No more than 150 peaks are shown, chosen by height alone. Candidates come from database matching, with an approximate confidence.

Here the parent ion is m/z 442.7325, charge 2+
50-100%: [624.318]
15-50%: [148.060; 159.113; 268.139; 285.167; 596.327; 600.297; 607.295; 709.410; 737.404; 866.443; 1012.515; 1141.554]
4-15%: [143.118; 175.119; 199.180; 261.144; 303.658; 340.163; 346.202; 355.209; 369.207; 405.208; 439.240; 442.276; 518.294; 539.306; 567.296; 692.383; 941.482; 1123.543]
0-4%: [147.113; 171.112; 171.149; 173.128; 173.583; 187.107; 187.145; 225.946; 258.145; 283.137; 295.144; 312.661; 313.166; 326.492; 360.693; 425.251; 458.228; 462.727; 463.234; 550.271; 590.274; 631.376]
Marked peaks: no ion series assigned
What it could be: not identified
Measured neutral mass: 883.450 Da

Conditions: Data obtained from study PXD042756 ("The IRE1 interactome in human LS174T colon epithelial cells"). The biological material was derived from Homo sapiens. Conditions of this sample: strain: LS174T; material: colon epithelial cell line. Digestion: trypsin. The data come from Q Exactive. Multiply charged fragments may be listed at their singly charged m/z, since the data were charge-deconvoluted.